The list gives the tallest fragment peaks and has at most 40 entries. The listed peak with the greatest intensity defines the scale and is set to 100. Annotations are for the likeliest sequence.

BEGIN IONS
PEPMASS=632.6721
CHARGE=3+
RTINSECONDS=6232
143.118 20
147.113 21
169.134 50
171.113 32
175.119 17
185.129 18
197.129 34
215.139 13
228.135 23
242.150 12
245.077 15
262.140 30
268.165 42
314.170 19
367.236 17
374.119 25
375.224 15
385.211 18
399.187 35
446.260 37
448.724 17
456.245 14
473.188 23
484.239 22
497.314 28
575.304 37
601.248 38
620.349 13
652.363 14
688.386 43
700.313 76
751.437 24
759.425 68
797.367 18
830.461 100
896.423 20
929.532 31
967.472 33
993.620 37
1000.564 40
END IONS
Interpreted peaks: 143.118 (internal VA-CO); 147.113 (y1+); 169.134 (internal VP-CO); 171.113 (internal VA); 185.129 (internal AL); 197.129 (internal VP); 228.135 (b2+); 242.150 (internal AVA); 245.077 (internal DE); 262.140 (y2+); 268.165 (internal PVA); 314.170 (internal ALE); 367.236 (internal VPVA); 374.119 (internal DEE); 375.224 (y3+); 385.211 (internal AALE); 446.260 (y4+); 473.188 (internal DEEV); 575.304 (y5+); 601.248 (b5+); 688.386 (y6+); 700.313 (b6+); 759.425 (y7+); 797.367 (b7+); 830.461 (y8+); 929.532 (y9+); 967.472 (b9+); 1000.564 (y10+)
Peptide: VQDEEVPVAVAALEALDK - almost certain
Error: +3.0 ppm
Explained intensity: 79%
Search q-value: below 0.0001
Neutral mass: 1894.994 Da
Residues whose order the peaks leave open: V1-Q2, D3-E5

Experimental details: The sample analysed here came from Myxococcus xanthus DK 1622. Cells lysed in 2% SLS at 95 °C, reduced (TCEP), alkylated (iodoacetamide), acetone precipitated, trypsin digested, C18 desalted; nanoLC C18 120 min gradient on Q Exactive Plus, data-dependent MS/MS, label-free quantification (iBAQ). The sample: strain: DK1622 derivative. Proteolytic enzyme: trypsin.